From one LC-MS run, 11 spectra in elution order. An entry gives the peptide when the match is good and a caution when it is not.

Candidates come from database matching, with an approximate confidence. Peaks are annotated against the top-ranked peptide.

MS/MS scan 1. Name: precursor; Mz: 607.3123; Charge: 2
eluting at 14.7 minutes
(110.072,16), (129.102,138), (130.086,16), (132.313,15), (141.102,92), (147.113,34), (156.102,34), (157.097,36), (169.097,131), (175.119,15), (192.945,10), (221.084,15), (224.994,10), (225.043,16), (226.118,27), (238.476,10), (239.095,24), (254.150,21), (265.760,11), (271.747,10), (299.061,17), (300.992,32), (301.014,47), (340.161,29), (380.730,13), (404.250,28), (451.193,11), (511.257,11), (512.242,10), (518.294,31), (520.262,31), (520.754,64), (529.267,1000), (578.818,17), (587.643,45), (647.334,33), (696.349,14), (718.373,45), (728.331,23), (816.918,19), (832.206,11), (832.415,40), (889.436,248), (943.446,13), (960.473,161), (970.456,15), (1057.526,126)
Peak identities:
mz,ion
147.11,y(1)
404.25,y(3)
518.29,y(4)
647.33,y(5)
718.37,y(6)
832.42,y(7)
889.44,y(8)
960.47,y(9)
1057.53,y(10)
529.27,y(10)²⁺
157.10,b(2)
254.15,b(3)
130.09,y(1)-NH3
943.45,y(9)-NH3
520.26,y(10)-H2O²⁺
520.75,y(10)-NH3²⁺
129.10,a(2)
141.10,PA-CO internal
169.10,PA internal
226.12,PAG internal
340.16,PAGN internal
Likeliest peptide: GVPAGNAENGK[+72.0211]K
Estimated probability: 90%
Error: +0.2 ppm
Neutral mass: 1212.610 Da
Stretches of unproven order: G1-V2, G10-K11

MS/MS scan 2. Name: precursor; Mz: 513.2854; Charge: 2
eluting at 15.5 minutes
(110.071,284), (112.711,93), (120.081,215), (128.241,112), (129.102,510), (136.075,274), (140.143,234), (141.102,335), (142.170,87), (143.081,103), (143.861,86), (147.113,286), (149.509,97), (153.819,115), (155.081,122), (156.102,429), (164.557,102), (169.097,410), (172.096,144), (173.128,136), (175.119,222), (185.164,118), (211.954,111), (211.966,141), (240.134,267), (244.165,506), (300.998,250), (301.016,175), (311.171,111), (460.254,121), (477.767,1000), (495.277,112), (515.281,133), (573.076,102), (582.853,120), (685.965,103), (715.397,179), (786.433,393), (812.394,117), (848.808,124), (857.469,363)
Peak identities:
mz,ion
147.11,y(1)
244.17,y(2)
515.28,y(5)
715.40,y(6)
786.43,y(7)
857.47,y(8)
477.77,y(9)²⁺
169.10,b(2)
240.13,b(3)
311.17,b(4)
129.10,y(1)-H2O
141.10,a(2)
143.08,AA internal
Likeliest peptide: APAAK[+72.0211]AAEPK
Estimated probability: 90%
Error: +0.9 ppm
Neutral mass: 1024.556 Da
Stretches of unproven order: A6-E8

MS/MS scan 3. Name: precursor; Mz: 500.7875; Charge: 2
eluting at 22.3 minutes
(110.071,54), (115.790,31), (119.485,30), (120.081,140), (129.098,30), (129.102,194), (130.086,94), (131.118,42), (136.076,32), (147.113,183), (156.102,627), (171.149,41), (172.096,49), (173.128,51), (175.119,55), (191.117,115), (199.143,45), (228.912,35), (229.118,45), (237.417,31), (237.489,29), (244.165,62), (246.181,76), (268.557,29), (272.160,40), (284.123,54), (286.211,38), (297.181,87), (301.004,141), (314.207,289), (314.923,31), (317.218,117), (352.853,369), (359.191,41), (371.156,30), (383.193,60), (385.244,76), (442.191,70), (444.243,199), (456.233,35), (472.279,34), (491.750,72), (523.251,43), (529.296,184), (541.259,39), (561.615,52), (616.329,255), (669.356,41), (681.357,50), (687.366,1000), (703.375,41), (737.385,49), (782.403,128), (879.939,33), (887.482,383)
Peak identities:
mz,ion
147.11,y(1)
246.18,y(2)
317.22,y(3)
529.30,y(5)
616.33,y(6)
687.37,y(7)
887.48,y(8)
444.24,y(8)²⁺
314.21,b(2)
385.24,b(3)
472.28,b(4)
129.10,y(1)-H2O
130.09,y(1)-NH3
669.36,y(7)-H2O
297.18,b(2)-NH3
737.39,b(7)-H2O
286.21,a(2)
244.17,K[+72.0211]A-CO internal
272.16,K[+72.0211]A internal
284.12,PDA internal
359.19,K[+72.0211]AS internal
371.16,ASPD internal
383.19,PDAV internal
Likeliest peptide: IK[+72.0211]ASPDAVK
Estimated probability: 90%
Error: +0.4 ppm
Neutral mass: 999.560 Da
Stretches of unproven order: P5-D6

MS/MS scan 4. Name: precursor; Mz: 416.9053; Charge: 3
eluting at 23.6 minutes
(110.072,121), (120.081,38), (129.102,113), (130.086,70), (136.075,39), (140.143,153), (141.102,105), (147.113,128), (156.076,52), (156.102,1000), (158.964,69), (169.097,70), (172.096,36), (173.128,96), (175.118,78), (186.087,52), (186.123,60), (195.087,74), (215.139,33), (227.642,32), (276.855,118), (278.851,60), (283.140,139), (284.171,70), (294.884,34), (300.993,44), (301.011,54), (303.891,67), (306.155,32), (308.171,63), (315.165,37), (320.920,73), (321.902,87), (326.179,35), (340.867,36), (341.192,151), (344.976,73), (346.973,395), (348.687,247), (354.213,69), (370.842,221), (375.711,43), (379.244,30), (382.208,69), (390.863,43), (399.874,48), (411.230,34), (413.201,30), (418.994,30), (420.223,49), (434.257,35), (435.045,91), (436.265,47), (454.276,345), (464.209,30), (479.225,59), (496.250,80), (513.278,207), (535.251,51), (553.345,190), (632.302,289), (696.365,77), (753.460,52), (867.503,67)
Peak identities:
mz,ion
147.11,y(1)
284.17,y(2)
341.19,y(3)
454.28,y(4)
227.64,y(4)²⁺
553.35,y(5)
753.46,y(6)
867.50,y(7)
434.26,y(7)²⁺
169.10,b(2)
283.14,b(3)
382.21,b(4)
496.25,b(5)
696.37,b(6)
348.69,b(6)²⁺
129.10,y(1)-H2O
130.09,y(1)-NH3
436.27,y(4)-H2O
479.23,b(5)-NH3
141.10,a(2)
354.21,a(4)
411.23,parent-NH3³⁺
308.17,LGH internal
110.07,H immonium
Likeliest peptide: PANVNK[+72.0211]VLGHK
Estimated probability: 90%
Error: -3.6 ppm
Neutral mass: 1247.694 Da
Stretches of unproven order: P1-A2

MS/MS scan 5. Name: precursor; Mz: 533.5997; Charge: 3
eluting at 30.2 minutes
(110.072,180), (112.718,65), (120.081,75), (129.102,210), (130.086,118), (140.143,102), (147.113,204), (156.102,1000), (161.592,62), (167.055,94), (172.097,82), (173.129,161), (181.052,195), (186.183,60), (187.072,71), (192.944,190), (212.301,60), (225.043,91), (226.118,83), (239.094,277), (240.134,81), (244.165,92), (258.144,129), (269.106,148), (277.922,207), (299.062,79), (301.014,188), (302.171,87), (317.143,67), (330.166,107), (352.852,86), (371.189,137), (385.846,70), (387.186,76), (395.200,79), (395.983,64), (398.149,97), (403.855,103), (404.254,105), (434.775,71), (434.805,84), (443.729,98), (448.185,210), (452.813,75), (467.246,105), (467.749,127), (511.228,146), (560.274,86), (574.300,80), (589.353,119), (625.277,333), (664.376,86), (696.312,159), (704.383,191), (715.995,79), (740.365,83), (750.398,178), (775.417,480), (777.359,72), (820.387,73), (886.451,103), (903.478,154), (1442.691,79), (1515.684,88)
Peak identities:
mz,ion
147.11,y(1)
589.35,y(4)
704.38,y(5)
775.42,y(6)
903.48,y(7)
269.11,b(2)
398.15,b(3)
511.23,b(4)
625.28,b(5)
696.31,b(6)
129.10,y(1)-H2O
130.09,y(1)-NH3
258.14,y(2)-H2O
886.45,y(7)-NH3
443.73,y(7)-NH3²⁺
387.19,ADK[+72.0211] internal
110.07,H immonium
Likeliest peptide: HMELNAQADK[+72.0211]IEK
Estimated probability: 90%
Error: +0.2 ppm
Neutral mass: 1597.777 Da
Stretches of unproven order: H1-M2, K10-E12

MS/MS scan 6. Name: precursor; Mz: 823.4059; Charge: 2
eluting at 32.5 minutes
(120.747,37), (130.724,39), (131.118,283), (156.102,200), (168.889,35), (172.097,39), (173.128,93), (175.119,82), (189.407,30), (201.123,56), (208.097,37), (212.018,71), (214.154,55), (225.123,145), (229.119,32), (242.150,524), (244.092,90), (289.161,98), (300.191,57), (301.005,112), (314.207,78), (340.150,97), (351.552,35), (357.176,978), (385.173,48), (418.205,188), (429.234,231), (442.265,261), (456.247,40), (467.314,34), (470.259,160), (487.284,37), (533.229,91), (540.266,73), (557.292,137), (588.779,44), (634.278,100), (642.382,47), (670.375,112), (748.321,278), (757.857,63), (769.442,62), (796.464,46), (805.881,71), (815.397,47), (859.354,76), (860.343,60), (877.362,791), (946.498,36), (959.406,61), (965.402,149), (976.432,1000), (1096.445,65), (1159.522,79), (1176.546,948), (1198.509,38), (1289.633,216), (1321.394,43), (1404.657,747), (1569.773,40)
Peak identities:
mz,ion
175.12,y(1)
289.16,y(2)
418.21,y(3)
533.23,y(4)
634.28,y(5)
748.32,y(6)
877.36,y(7)
976.43,y(8)
1176.55,y(9)
588.78,y(9)²⁺
1289.63,y(10)
1404.66,y(11)
242.15,b(2)
357.18,b(3)
470.26,b(4)
670.38,b(5)
769.44,b(6)
557.29,b(9)²⁺
859.35,y(7)-H2O
860.34,y(7)-NH3
959.41,y(8)-NH3
1159.52,y(9)-NH3
757.86,y(12)-H2O²⁺
225.12,b(2)-NH3
340.15,b(3)-NH3
214.15,a(2)
442.27,a(4)
642.38,a(5)
201.12,DI-CO internal
229.12,DI internal
244.09,QD internal
300.19,K[+72.0211]V internal
314.21,IK[+72.0211] internal
429.23,DIK[+72.0211] internal
Likeliest peptide: LQDIK[+72.0211]VENTDENR
Estimated probability: 90%
Error: +1.1 ppm
Neutral mass: 1644.797 Da
Stretches of unproven order: L1-Q2

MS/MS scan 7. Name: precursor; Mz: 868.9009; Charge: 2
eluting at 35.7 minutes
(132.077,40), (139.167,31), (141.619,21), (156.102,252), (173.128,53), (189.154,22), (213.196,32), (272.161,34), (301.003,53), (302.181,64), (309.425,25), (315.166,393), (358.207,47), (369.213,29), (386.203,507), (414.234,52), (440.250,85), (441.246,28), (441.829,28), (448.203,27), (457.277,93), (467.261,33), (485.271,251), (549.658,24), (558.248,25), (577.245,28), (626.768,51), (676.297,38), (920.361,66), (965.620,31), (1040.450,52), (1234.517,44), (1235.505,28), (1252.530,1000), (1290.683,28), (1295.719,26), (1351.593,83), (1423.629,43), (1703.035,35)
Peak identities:
mz,ion
448.20,y(4)
577.25,y(5)
1040.45,y(9)
1252.53,y(11)
626.77,y(11)²⁺
1351.59,y(12)
676.30,y(12)²⁺
315.17,b(3)
386.20,b(4)
485.27,b(5)
1234.52,y(11)-H2O
1235.51,y(11)-NH3
467.26,b(5)-H2O
358.21,a(4)
457.28,a(5)
272.16,K[+72.0211]A internal
Likeliest peptide: GGK[+72.0211]AVPDYNSVEDGEK
Estimated probability: 40%
Could also be: anything else (confidence 60%)
Neutral mass: 1735.787 Da

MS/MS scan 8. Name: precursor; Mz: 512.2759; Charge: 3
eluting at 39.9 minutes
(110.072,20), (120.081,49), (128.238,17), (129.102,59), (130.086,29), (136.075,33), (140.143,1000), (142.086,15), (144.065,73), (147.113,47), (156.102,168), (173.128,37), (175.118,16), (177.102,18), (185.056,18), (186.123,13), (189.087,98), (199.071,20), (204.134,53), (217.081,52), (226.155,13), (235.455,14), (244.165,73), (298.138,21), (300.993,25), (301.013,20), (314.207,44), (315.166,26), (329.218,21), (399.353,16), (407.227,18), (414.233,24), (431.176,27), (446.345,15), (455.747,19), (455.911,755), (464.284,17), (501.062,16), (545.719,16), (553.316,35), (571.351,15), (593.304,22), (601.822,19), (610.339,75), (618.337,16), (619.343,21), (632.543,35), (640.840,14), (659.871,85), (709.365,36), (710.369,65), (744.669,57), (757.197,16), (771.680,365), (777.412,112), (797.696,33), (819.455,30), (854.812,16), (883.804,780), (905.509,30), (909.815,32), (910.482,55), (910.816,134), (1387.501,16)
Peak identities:
mz,ion
147.11,y(1)
204.13,y(2)
464.28,y(4)
777.41,y(7)
905.51,y(8)
553.32,y(9)²⁺
610.34,y(10)²⁺
407.23,y(10)³⁺
659.87,y(11)²⁺
217.08,b(2)
129.10,y(1)-H2O
130.09,y(1)-NH3
186.12,y(2)-H2O
601.82,y(10)-NH3²⁺
199.07,b(2)-H2O
298.14,b(3)-H2O
189.09,a(2)
120.08,F immonium
Likeliest peptide: DTVNK[+72.0211]KPTDFLGK
Estimated probability: 35%
Could also be: anything else (confidence 65%)
Neutral mass: 1533.806 Da

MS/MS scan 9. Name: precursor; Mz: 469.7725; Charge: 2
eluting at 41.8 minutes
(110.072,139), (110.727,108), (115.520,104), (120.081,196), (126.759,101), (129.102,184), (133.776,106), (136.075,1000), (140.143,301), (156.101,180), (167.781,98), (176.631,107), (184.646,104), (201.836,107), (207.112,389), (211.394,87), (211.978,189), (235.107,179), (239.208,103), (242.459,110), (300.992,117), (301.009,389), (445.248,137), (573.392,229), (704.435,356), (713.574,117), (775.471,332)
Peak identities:
mz,ion
573.39,y(4)
704.44,y(5)
775.47,y(6)
235.11,b(2)
129.10,y(1)-H2O
207.11,a(2)
445.25,MLK[+72.0211] internal
136.08,Y immonium
Likeliest peptide: YAMLK[+72.0211]LK
Estimated probability: 70%
Could also be: YAMLKLK[+72.0211] (confidence 5%); anything else (confidence 25%)
Neutral mass: 937.530 Da

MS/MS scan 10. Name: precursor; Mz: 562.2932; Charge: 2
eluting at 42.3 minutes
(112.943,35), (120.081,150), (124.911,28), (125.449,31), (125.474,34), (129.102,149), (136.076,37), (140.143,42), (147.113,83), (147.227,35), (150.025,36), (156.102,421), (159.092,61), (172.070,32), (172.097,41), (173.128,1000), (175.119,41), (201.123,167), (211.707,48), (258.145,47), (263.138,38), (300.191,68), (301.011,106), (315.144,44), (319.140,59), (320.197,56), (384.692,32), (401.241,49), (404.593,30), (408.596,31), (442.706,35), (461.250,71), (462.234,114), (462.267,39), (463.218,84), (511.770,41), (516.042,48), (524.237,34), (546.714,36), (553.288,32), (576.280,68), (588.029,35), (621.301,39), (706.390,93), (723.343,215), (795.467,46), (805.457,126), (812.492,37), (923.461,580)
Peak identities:
mz,ion
147.11,y(1)
461.25,y(3)
576.28,y(4)
723.34,y(5)
923.46,y(6)
462.23,y(6)²⁺
511.77,y(7)²⁺
201.12,b(2)
401.24,b(3)
129.10,y(1)-H2O
258.15,y(2)-NH3
173.13,a(2)
553.29,parent-H2O²⁺
300.19,VK[+72.0211] internal
315.14,WQ internal
463.22,K[+72.0211]FD internal
120.08,F immonium
159.09,W immonium
Likeliest peptide: TVK[+72.0211]FDWQK
Estimated probability: 90%
Error: +0.8 ppm
Neutral mass: 1122.572 Da
Stretches of unproven order: W6-Q7

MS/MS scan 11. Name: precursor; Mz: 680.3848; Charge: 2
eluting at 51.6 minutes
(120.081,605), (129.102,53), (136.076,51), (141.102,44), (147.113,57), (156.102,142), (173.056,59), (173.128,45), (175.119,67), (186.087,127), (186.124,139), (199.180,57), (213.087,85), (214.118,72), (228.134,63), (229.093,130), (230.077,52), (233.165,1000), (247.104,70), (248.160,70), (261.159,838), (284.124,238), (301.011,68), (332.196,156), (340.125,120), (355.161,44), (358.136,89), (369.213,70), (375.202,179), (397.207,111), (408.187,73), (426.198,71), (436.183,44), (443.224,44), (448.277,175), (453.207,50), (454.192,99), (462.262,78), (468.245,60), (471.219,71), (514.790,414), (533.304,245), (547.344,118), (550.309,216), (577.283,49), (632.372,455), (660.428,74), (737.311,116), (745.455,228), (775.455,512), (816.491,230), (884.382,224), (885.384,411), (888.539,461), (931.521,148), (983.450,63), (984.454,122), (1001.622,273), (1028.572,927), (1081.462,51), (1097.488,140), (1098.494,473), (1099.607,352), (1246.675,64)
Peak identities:
mz,ion
175.12,y(1)
462.26,y(3)
533.30,y(4)
632.37,y(5)
745.46,y(6)
816.49,y(7)
931.52,y(8)
1028.57,y(9)
514.79,y(9)²⁺
1099.61,y(10)
550.31,y(10)²⁺
1246.68,y(11)
261.16,b(2)
332.20,b(3)
233.17,a(2)
213.09,PD internal
284.12,APD internal
355.16,APDA internal
397.21,PDAI internal
120.08,F immonium
Likeliest peptide: IFAPDAIVAK[+72.0211]SR
Estimated probability: 90%
Error: -0.6 ppm
Neutral mass: 1358.755 Da
Stretches of unproven order: K10-S11

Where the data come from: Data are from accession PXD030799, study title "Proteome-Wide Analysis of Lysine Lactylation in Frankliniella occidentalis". Sample source (organism): Frankliniella sp. BIOUG14947-G11. Survey of lysine lactylation across the proteome of the western flower thrips, a vector of plant viruses. Whole thrips proteins were digested and lactylated peptides were enriched with an anti-lactyllysine antibody; there are no experimental groups. Conditions of this sample: material: whole insect; extract: anti-lactyllysine immunoaffinity enrichment. Protease: trypsin. Instrument used: Q Exactive HF. Fragmentation used: HCD.